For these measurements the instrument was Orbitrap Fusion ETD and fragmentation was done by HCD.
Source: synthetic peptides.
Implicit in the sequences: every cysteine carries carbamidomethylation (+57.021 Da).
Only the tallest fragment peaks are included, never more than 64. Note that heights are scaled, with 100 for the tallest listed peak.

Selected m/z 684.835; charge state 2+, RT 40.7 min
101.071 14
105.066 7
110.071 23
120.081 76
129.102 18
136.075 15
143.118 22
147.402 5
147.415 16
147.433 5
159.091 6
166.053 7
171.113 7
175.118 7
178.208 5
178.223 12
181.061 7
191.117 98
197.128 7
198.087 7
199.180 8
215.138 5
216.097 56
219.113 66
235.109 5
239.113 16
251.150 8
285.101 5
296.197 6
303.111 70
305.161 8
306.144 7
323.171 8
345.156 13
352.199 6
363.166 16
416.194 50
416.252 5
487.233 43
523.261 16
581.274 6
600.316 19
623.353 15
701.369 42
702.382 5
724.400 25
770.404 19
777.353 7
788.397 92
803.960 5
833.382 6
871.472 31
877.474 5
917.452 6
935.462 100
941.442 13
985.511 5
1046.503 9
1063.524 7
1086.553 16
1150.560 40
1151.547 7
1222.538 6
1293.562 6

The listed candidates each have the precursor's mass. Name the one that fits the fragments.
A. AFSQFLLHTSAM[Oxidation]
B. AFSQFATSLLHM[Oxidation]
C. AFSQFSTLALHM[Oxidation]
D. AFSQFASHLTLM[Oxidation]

It's C: AFSQFSTLALHM[Oxidation]. Compare the matched b and y ions: 9 for A, 10 for B, 13 for C and 8 for D.

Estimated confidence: very high
Peaks accounted for: {"101.071": "immonium Q", "110.071": "immonium H", "120.081": "immonium F", "166.053": "y1", "191.117": "a2", "197.128": "internal TL-H2O", "198.087": "internal SQ-H2O", "215.138": "internal TL", "216.097": "internal SQ", "219.113": "b2", "235.109": "internal FS", "239.113": "y2-CH4SO", "251.150": "internal LH", "285.101": "y2-H2O", "303.111": "y2", "306.144": "b3", "345.156": "internal FSQ-H2O", "352.199": "y3-CH4SO", "363.166": "internal FSQ", "416.194": "y3", "487.233": "y4", "523.261": "y9-H2O 2+", "581.274": "b5", "600.316": "y5", "701.369": "y6", "702.382": "y6 isotope", "724.400": "y7-CH4SO", "788.397": "y7", "871.472": "y8-CH4SO", "917.452": "y8-H2O", "935.462": "y8", "1046.503": "y9-NH3", "1063.524": "y9", "1086.553": "y10-CH4SO", "1150.560": "y10", "1151.547": "y10 isotope"}